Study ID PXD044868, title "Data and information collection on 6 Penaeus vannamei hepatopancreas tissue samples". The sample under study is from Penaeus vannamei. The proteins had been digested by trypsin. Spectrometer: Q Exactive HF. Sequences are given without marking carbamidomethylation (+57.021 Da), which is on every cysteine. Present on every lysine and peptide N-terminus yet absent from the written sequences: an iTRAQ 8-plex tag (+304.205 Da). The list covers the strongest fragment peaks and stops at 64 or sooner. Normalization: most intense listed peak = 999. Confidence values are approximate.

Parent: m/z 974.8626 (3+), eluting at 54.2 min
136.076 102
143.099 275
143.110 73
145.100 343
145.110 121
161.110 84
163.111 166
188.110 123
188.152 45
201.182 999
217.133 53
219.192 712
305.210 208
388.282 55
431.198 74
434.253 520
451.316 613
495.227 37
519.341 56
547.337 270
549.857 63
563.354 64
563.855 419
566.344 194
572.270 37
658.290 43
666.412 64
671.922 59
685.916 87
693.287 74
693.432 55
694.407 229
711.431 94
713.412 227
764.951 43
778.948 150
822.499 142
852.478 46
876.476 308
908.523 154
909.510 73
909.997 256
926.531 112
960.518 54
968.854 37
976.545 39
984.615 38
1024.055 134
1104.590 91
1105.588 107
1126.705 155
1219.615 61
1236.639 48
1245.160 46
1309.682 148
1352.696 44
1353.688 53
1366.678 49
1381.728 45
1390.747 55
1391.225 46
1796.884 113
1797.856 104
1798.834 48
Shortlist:
1. ELFKPFGEFDEVYFDK 99%
Mods: only the fixed ones
Monoisotopic mass: 2921.5619 Da
Mass error: +1.4 ppm
Bonds covered: 12 of 15
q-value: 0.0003
Taxon: Penaeus vannamei
Stretches of unproven order: P5-F6, G7-E8, E11-V12
Peak assignments:
ion	m/z
y1	451.32
b1	434.25
b4(2+)	563.86
y4	876.48
b2	547.34
b10(2+)	910.00
b3	694.41
y3	713.41
cleaved tag	305.21
y2	566.34
b4	1126.71
b8(2+)	778.95
b12(2+)	1024.06
b13(2+)	1105.59
Y immonium	136.08
y6	1104.59
b6(2+)	685.92
PFGEFD internal	693.29
a3	666.41
y7	1219.62
a2	519.34
y8	1366.68
b15(2+)	1236.64
b9(2+)	852.48
y15(2+)	1245.16
prec-H2O(3+)	968.85